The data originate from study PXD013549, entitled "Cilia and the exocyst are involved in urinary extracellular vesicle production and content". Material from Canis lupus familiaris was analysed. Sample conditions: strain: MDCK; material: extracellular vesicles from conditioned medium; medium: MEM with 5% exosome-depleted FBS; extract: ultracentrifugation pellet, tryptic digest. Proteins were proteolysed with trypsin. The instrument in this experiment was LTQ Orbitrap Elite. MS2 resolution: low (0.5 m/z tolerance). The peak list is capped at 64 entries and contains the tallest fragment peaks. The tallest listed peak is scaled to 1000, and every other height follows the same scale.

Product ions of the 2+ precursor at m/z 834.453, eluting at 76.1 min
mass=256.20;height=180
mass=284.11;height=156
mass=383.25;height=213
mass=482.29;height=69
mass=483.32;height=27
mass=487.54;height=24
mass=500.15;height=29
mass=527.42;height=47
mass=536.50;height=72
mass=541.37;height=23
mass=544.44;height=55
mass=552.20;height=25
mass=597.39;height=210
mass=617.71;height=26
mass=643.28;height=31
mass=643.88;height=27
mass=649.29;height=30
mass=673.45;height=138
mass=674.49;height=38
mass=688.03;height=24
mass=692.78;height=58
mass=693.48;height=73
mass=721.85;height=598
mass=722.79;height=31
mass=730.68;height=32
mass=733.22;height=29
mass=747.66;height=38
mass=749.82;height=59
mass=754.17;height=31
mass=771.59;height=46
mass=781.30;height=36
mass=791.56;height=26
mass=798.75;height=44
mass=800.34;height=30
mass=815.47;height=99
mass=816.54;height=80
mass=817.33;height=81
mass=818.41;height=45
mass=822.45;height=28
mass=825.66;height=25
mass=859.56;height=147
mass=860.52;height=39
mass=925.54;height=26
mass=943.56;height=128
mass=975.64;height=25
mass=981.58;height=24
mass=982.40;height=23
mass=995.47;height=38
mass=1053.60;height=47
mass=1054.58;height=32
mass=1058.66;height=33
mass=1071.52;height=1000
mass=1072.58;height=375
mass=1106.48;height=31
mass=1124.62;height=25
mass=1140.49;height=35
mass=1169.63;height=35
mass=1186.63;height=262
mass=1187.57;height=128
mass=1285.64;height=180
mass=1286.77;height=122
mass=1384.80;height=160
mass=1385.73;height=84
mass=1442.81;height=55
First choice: (cam)-LLVVDPDADERLQK (confidence 85%); or other (confidence 15%)
Modifications: carbamidomethylation on the N-terminus
Elemental formula: C72H122N20O25
Monoisotopic mass: 1666.8890 Da
Matched intensity: 65%
Bond coverage: 7 of 13
Neutral mass: 1666.891 Da
Peak identities: y9 at 1071.52 | y9 iso1 at 1072.58 | y10 at 1186.63 | b3 at 383.25 | b5 at 597.39 | a2 at 256.20 | y11 at 1285.64 | y12 at 1384.80 | b2 at 284.11 | y7 at 859.56 | y5 at 673.45 | y10 iso1 at 1187.57 | y11 iso1 at 1286.77 | y12 iso1 at 1385.73 | y9^2 at 536.50 | b4 at 482.29 | y4 at 544.44 | y9-H2O at 1053.60 | y7 iso1 at 860.52 | b9 at 995.47 | y5 iso1 at 674.49 | y10-NH3 at 1169.63 | b10-H2O at 1106.48 | b4 iso1 at 483.32 | b7-H2O at 791.56 | precursor-H2O^2 at 825.66 | b10 at 1124.62